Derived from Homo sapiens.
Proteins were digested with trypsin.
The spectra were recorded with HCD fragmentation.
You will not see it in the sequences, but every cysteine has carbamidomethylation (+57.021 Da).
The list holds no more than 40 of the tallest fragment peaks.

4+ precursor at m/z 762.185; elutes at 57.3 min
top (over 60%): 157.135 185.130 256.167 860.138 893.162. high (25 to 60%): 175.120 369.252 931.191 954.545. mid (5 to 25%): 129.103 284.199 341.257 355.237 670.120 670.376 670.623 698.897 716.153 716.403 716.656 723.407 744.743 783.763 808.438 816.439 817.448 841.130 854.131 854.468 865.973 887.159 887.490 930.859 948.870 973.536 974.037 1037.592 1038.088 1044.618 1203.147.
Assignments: 175.120 (y1+ +R), 723.407 (y11++), 816.439 (y13++ +AD), 865.973 (y14++ +V), 973.536 (y16++ +SK), 1037.592 (y17++ +K), 783.763 (y19+++ +FQ), 817.448 (y20+++ +T), 841.130 (y21+++ +A), 860.138 (y22+++ +G), 893.162 (y23+++ +V), 930.859 (y24+++ +L), 954.545 (y25+++ +A), 716.153 (y25++++), 185.130 (b2+ +AI), 256.167 (b3+ +A), 369.252 (b4+ +L), 157.135 (a2+), 341.257 (a4+), 284.199 (int(ALV)), 716.403 (y25++++ 13C), 716.656 (y25++++ 13C2), 931.191 (y24+++ 13C), 974.037 (y16++ 13C), 1038.088 (y17++ 13C)
Assignment: AIALVGATFQKSKVADFLMQGRVPWRR
Match confidence: very high, 99%
Monoisotopic mass: 3044.6858 Da
Backbone bonds with an ion: 13 of 26
Source protein: Myosin light chain kinase 3 (MYLK3, Q32MK0)
Taxon: Homo sapiens
Measured neutral mass: 3044.711 Da
Order taken from the database: A1-I2, F9-Q10, S12-K13, A15-D16, F17-R26